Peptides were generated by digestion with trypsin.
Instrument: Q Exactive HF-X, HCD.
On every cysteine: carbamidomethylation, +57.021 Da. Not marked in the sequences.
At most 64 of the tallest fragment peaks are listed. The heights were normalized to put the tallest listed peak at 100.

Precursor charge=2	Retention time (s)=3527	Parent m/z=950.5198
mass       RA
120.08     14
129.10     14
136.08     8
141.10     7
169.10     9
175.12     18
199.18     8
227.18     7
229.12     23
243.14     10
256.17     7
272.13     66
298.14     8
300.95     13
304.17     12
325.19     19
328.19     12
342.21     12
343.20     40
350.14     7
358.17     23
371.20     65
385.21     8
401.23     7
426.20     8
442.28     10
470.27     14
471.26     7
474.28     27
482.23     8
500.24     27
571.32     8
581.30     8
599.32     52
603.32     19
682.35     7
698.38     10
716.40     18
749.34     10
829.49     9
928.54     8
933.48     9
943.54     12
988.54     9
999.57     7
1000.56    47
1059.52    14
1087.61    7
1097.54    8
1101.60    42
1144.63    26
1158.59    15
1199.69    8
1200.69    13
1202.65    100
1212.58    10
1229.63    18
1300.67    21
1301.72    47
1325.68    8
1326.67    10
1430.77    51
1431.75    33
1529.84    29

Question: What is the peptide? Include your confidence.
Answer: VDGVVEVTTGNLLEGIER
Posterior probability: 99%

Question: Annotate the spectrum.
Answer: y1 = 175.12 | internal LL-CO = 199.18 | internal LL = 227.18 | internal VE = 229.12 | internal LE = 243.14 | internal GVV = 256.17 | b3 = 272.13 | y2 = 304.17 | internal VVE = 328.19 | a4 = 343.20 | b4 = 371.20 | internal GVVE = 385.21 | a5 = 442.28 | b5 = 470.27 | y4 = 474.28 | a6 = 571.32 | b6-H2O = 581.30 | b6 = 599.32 | y5 = 603.32 | b7 = 698.38 | y6 = 716.40 | y7 = 829.49 | y8 = 943.54 | y9 = 1000.56 | y10 = 1101.60 | y11 = 1202.65 | y12 = 1301.72 | y13 = 1430.77 | y14 = 1529.84

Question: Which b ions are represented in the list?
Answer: b3, b4, b5, b6 and b7.